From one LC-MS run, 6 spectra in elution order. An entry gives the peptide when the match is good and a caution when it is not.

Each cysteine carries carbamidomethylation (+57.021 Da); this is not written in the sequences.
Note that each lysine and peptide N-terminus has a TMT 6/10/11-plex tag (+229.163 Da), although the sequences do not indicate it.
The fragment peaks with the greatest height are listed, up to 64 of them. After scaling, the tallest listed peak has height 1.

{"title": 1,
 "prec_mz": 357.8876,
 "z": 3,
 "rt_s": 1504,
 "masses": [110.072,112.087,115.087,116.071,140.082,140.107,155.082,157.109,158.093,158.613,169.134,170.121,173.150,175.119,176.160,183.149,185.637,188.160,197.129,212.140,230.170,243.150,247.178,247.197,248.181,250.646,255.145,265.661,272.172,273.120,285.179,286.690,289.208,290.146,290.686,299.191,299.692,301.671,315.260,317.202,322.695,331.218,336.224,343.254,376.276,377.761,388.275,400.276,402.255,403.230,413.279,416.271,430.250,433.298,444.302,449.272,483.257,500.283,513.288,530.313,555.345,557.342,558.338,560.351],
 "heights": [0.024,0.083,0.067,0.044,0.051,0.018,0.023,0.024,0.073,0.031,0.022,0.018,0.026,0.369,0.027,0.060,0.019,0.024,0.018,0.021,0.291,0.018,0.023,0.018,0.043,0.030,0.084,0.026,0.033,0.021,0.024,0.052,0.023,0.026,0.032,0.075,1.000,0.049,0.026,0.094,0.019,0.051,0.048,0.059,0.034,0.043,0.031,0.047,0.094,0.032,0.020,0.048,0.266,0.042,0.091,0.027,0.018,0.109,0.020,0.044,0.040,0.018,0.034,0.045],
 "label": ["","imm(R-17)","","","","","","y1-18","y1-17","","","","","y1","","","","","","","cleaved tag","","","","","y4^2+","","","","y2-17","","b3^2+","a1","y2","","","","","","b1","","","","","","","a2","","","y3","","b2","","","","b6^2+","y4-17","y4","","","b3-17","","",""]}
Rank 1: SVRPLDR (highly likely)
Cleavages seen: 6 of 6
Observed mass: 1070.641 Da

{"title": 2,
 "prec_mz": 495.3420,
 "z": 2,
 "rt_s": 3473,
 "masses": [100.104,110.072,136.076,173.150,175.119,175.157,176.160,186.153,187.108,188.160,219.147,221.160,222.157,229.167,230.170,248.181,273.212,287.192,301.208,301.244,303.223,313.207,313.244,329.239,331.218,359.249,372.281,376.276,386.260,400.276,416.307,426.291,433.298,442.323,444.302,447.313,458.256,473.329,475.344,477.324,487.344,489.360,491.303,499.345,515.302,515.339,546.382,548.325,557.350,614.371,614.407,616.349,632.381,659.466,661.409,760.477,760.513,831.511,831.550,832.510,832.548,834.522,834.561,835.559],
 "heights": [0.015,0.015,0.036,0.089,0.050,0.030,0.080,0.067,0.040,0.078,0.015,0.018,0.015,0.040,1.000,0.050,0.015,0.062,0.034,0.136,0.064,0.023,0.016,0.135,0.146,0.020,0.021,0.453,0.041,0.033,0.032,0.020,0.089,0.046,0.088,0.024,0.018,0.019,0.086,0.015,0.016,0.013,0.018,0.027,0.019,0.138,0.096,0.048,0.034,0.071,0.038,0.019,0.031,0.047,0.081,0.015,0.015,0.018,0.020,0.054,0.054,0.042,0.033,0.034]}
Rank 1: unassigned
Observed mass: 988.669 Da

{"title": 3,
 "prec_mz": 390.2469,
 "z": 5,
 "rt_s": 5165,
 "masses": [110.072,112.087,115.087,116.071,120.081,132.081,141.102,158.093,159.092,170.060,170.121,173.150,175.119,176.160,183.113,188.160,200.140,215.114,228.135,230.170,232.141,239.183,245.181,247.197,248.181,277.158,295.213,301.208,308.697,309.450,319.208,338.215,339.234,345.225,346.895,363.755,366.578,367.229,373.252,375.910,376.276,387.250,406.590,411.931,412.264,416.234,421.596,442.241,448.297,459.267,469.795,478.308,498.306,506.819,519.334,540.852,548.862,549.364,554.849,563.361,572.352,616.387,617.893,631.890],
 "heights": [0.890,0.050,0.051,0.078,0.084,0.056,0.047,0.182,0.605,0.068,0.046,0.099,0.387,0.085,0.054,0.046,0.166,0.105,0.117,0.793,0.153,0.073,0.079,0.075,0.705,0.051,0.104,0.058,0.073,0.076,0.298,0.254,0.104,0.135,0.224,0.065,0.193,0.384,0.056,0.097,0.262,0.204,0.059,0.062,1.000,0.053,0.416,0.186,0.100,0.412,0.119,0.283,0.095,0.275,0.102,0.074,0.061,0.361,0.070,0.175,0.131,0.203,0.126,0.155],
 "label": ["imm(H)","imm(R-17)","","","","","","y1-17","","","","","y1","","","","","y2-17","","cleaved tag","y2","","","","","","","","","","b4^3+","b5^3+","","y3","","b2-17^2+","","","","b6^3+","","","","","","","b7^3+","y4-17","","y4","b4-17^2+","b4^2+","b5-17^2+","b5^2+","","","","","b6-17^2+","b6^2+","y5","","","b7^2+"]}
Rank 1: RKPDGIHIINLGR (almost certain)
Cleavages seen: 9 of 12
Source protein: Small ribosomal subunit protein uS2 (EHUX00137_LOCUS29396, R1E369)
Species: Emiliania huxleyi
Observed mass: 1946.198 Da

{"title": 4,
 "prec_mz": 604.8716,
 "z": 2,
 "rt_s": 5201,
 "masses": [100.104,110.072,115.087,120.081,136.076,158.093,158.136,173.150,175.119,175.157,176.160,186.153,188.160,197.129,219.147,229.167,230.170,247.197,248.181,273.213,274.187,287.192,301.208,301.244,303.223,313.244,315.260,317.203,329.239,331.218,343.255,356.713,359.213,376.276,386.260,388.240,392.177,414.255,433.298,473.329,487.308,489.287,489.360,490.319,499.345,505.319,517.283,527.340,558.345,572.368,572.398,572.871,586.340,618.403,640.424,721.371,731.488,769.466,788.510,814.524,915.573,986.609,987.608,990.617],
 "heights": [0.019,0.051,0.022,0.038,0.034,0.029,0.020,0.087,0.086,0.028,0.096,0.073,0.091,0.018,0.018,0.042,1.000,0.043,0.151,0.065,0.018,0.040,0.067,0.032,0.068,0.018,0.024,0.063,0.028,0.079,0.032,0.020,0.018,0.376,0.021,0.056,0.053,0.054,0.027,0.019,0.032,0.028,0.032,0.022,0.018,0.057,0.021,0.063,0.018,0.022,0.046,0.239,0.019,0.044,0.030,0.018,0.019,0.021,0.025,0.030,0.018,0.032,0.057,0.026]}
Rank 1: no confident match
Observed mass: 1207.729 Da

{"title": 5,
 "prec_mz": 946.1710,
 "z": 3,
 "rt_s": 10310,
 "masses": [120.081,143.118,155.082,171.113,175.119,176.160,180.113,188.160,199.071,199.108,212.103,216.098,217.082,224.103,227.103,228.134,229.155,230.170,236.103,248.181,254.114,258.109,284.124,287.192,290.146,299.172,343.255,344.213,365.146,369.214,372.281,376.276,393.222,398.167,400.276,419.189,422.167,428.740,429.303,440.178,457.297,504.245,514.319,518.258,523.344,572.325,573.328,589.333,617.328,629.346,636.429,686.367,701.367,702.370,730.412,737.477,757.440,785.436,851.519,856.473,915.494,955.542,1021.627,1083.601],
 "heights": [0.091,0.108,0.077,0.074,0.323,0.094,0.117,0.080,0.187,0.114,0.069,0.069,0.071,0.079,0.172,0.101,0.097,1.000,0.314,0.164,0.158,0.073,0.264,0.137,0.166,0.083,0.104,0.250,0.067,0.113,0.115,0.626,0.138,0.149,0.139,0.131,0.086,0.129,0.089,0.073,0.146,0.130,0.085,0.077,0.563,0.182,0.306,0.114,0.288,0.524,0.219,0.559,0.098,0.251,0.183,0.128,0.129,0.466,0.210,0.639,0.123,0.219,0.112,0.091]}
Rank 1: no reliable match
Observed mass: 2835.491 Da

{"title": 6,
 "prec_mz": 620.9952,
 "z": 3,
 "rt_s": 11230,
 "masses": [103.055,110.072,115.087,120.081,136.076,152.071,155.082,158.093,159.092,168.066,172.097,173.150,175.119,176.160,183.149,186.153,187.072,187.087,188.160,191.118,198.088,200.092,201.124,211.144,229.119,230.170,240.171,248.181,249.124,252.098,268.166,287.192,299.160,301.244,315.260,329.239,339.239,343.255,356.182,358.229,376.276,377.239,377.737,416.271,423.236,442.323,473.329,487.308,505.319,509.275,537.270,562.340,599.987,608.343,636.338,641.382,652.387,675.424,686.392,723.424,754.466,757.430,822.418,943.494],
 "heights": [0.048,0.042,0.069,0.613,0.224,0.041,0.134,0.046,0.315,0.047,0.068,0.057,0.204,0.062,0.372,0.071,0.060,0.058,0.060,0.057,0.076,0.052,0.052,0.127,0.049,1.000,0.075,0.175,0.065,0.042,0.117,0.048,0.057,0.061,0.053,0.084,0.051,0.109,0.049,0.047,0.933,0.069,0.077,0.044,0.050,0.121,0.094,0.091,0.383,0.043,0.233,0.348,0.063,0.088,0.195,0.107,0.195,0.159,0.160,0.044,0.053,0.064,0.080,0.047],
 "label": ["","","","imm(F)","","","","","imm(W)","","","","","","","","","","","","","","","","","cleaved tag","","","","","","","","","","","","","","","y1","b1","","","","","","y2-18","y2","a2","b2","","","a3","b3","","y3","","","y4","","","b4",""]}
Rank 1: FCVWTQSAFEK (highly likely)
Cleavages seen: 8 of 10
Source protein: Large ribosomal subunit protein uL4 C-terminal domain-containing protein (EHUX00137_LOCUS35059, A0A7S3TA72)
Species: Emiliania huxleyi
Observed mass: 1859.964 Da

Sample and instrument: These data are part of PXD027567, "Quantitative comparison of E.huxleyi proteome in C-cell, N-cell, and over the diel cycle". The biological source of the sample is Emiliania huxleyi. Quantitative TMT proteomics of whole-cell Emiliania huxleyi proteome over a 24 hour light/dark cycle, and comparing calcifying C-cells with non-calcifying N-cells. The design samples time points across the diel cycle. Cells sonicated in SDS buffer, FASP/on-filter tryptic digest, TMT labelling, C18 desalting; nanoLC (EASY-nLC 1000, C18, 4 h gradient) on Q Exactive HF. Proteins were subjected to digestion with trypsin. MS instrument: Q Exactive HF | fragmentation: HCD.